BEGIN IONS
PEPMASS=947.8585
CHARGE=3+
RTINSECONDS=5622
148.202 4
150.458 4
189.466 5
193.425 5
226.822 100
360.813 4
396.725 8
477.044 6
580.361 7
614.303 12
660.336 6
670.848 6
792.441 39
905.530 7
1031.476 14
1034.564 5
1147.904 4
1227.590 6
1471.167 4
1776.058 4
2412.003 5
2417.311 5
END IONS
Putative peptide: IASGAM[Oxidation]LGADQPVILQLLEIPDEK[TMTpro], probability 90%
Modified residues: oxidation on M6 and a TMTpro tag on K24; Molecular formula: C120[13C]7H214N28[15N]2O40S; Precursor error: +0.2 ppm; Share of listed intensity explained: 35%; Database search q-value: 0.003
Peak assignments: {"y2 +EK[TMTpro]": 580.361, "y4 +PD": 792.441, "y4^2": 396.725, "y5 +I": 905.530, "y6 +E": 1034.564, "b7": 660.336, "b11": 1031.476, "b13 +PV": 1227.590}

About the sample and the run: Protein cleavage by trypsin. Spectra were acquired on Orbitrap Fusion Lumos.